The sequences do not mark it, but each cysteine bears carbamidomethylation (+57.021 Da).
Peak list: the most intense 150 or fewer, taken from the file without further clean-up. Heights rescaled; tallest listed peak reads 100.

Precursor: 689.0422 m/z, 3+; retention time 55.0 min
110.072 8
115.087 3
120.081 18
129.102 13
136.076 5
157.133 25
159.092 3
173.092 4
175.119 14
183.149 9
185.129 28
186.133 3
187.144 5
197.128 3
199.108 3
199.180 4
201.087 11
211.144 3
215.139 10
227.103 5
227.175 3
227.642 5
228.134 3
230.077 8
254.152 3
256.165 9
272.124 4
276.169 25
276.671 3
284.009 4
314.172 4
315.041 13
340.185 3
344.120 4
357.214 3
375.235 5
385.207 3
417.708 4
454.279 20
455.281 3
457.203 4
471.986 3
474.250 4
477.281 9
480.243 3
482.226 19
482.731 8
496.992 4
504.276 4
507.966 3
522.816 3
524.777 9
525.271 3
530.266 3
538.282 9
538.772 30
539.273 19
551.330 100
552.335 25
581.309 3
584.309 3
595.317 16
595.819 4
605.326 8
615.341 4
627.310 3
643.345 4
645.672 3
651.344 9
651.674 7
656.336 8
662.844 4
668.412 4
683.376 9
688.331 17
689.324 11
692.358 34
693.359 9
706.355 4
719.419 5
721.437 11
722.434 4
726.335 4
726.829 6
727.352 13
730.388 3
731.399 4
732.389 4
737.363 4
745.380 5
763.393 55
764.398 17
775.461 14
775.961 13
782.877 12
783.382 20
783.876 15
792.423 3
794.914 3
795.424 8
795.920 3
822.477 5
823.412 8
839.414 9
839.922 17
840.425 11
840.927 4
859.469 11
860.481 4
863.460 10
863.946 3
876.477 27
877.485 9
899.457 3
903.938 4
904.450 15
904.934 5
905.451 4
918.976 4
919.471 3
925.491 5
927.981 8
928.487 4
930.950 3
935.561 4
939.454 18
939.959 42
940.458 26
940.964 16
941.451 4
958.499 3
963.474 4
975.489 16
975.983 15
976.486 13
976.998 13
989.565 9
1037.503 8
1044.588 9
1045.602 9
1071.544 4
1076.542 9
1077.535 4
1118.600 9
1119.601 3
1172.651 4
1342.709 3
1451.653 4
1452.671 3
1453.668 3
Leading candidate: LPQ(deam)AASHLQELLASTESIR
Certainty: fairly high, 90%
Molecular formula: C89H149N25O31 | Explained intensity: 27% | Protein match: Interferon-inducible GTPase 5 (IRGC, Q6NXR0) | Position in protein: 36-54 | Protein's organism: Homo sapiens | Precursor neutral mass: 2064.105 Da | Residues the ladder does not order: S6-H7, L8-Q9, S17-I18
Peak annotations:
H immonium: 110.07
y1: 175.12
a2: 183.15
b2: 211.14
int(Q(deam)AA): 272.12
b3: 340.19
y3: 375.24
b9²⁺: 474.25
y4: 504.28
b10²⁺: 538.77
b10²⁺ iso1: 539.27
b11²⁺: 595.32
b11²⁺ iso1: 595.82
y5: 605.33
b12-NH3²⁺: 643.35
y18³⁺: 651.34
y18³⁺ iso1: 651.67
y6: 692.36
y6 iso1: 693.36
b7: 706.36
y7-H2O: 745.38
y7: 763.39
y7 iso1: 764.40
y14²⁺: 792.42
y16²⁺: 863.46
y8: 876.48
y8 iso1: 877.49
y17-H2O²⁺: 918.98
y17-H2O²⁺ iso1: 919.47
y17²⁺: 927.98
y17²⁺ iso1: 928.49
y9: 989.57
b10: 1076.54
y10: 1118.60
y10 iso1: 1119.60
y12-NH3: 1342.71

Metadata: Sample organism: Homo sapiens. MS2 fragmentation method: HCD.